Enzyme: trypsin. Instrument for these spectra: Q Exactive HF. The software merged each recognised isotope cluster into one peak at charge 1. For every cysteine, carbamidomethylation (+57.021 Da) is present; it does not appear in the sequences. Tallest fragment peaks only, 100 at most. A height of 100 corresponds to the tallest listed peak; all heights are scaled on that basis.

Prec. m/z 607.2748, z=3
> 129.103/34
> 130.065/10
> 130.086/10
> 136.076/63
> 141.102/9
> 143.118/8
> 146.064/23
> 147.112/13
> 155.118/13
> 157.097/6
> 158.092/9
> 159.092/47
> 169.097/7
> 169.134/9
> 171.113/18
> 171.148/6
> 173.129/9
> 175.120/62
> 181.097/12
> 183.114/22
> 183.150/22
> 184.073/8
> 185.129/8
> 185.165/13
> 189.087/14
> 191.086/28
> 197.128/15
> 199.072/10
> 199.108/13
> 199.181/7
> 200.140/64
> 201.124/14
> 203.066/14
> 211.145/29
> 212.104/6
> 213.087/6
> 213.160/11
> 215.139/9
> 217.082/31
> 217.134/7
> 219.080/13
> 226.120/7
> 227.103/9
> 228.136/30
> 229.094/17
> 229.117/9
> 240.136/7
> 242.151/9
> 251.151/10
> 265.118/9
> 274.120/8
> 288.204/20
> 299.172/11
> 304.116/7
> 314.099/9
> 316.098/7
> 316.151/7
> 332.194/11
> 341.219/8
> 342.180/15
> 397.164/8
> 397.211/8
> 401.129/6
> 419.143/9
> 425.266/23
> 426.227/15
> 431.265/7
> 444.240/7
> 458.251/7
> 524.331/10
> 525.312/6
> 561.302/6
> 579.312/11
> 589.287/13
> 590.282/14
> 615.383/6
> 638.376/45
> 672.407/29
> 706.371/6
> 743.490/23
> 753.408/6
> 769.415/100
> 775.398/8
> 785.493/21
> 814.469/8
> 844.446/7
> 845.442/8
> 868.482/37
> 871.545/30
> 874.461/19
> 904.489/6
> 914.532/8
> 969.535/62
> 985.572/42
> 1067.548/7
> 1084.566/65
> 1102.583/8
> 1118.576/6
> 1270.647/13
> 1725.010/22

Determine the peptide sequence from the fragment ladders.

With m/z 607.2748 and charge 3+, the precursor has a neutral mass of 1818.803 Da.

y series, read from the C-terminus, beginning at water plus a proton (19.018):
y1 175.120: +156.102 = R
y2 288.204: +113.084 = L/I
y3 425.266: +137.062 = H
y4 524.331: +99.065 = V
y5 638.376: +114.045 = N
y6 769.415: +131.039 = M
y7 868.482: +99.067 = V
y8 969.535: +101.053 = T
y9 1084.566: +115.031 = D
y10 1270.647: +186.081 = W
Last y ion to whole peptide (MH+): 549.16 = a stretch of undetermined residues

Result: <549.16>WDTVMNVHLR, incomplete where a mass is shown. Read L as L or I.

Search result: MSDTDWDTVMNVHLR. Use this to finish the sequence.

549.16: MSDTD, 549.174 by calculation
Whole peptide: calculated 1818.803 Da, measured 1818.803.

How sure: very strong
Peaks accounted for: 175.12 is y1, 288.20 is y2, 425.27 is y3, 524.33 is y4, 638.38 is y5, 769.42 is y6, 868.48 is y7, 969.54 is y8, 1084.57 is y9, 1270.65 is y10, 219.08 is b2, 158.09 is y1-NH3, 426.23 is y7-NH3 2+, 1067.55 is y9-NH3, 316.10 is b3-H2O, 191.09 is a2, 304.12 is internal-SDT, 316.15 is internal-DTV, 419.14 is internal-SDTD, 159.09 is immonium W